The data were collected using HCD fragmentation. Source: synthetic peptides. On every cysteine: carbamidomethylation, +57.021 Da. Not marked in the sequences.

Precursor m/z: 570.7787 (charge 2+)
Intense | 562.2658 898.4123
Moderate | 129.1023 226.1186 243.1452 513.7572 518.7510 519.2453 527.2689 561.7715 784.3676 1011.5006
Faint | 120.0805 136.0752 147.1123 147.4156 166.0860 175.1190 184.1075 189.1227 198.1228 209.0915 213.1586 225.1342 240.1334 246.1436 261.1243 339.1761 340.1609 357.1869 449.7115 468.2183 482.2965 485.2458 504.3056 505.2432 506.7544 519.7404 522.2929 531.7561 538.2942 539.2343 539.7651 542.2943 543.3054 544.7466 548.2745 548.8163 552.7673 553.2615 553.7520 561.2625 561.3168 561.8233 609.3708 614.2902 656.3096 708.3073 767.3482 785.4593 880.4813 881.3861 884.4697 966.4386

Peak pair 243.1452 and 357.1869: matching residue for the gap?
Subtraction gives 114.0417, which matches the residue mass of asparagine (N) (114.0429).

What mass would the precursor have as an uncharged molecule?
First m/z − 1.00728, then × 2: 1139.543 Da.

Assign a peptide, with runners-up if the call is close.
1) NKNQEGTGHR [very strong]

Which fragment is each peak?
175.1190	y1 +R
527.2689	y5
656.3096	y6 +E
784.3676	y7 +Q
898.4123	y8 +N
449.7115	y8 2+
513.7572	y9 2+ +K
243.1452	b2 +NK
357.1869	b3 +N
485.2458	b4 +Q
614.2902	b5 +E
966.4386	b9
767.3482	y7-NH3
881.3861	y8-NH3
505.2432	y9-NH3 2+
225.1342	b2-H2O
226.1186	b2-NH3
339.1761	b3-H2O
340.1609	b3-NH3
468.2183	b4-NH3
561.7715	parent-H2O 2+
562.2658	parent-NH3 2+

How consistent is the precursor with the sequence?
Calculation gives m/z 570.7789, hence an error of -0.3 ppm.

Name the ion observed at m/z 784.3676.
The ion at m/z 784.3676 is y7, corresponding to the last 7 residues (QEGTGHR), charge 1+.

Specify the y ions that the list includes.
y1, y5, y6, y7, y8 and y9.